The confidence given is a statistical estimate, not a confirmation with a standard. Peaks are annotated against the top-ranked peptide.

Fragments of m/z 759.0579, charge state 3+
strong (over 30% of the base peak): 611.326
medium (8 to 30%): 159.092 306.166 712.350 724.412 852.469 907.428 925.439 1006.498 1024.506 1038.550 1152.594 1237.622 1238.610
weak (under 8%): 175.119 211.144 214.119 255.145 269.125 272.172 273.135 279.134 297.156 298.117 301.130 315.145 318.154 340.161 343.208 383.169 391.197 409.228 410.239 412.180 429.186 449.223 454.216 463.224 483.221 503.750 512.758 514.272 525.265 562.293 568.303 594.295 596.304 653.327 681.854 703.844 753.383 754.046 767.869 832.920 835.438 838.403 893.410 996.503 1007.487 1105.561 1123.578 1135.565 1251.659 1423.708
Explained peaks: 175.119: y1 +R, 272.172: y2 +P, 343.208: y3 +A, 514.272: y5 +GN, 611.326: y6 +P, 306.166: y6²⁺, 724.412: y7 +I, 852.469: y8 +Q, 1038.550: y9 +W, 1152.594: y10 +N, 1251.659: y11 +V, 211.144: b2 +LP, 410.239: b4 +AQ, 525.265: b5 +D, 596.304: b6 +A, 653.327: b7 +G, 838.403: b10 +AGG, 925.439: b11 +S, 1024.506: b12 +V, 1123.578: b13 +V, 1237.622: b14 +N, 1423.708: b15 +W, 255.145: y2-NH3, 594.295: y6-NH3, 835.438: y8-NH3, 1135.565: y10-NH3, 907.428: b11-H2O, 1006.498: b12-H2O, 1007.487: b12-NH3, 1105.561: b13-H2O, 753.383: p-NH3³⁺, 214.119: VN internal, 269.125: PGN internal, 273.135: NW-CO internal, 297.156: PAQ internal, 301.130: NW internal, 315.145: WQ internal, 340.161: PGNA internal, 412.180: PAQD internal, 429.186: NWQ internal, 483.221: PAQDA internal, 159.092: imm W
Top hit: LPAQDAGAGGSVVNWQIPGNAPR
Posterior probability: 0.98
Modified residues: none | Formula: C99H155N31O31 | Explained intensity: 84% | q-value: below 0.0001 | Species: Paracoccus denitrificans | Order not shown by the fragments: L1-P2, A3-Q4, A8-G10, G19-N20

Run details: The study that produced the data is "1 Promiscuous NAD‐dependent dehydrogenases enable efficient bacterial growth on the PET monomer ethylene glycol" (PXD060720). The sample analysed here came from Paracoccus denitrificans SD1. Sample conditions: material: cells. Digestion: trypsin. Fragment spectra were generated by HCD and measured on Orbitrap Exploris 480.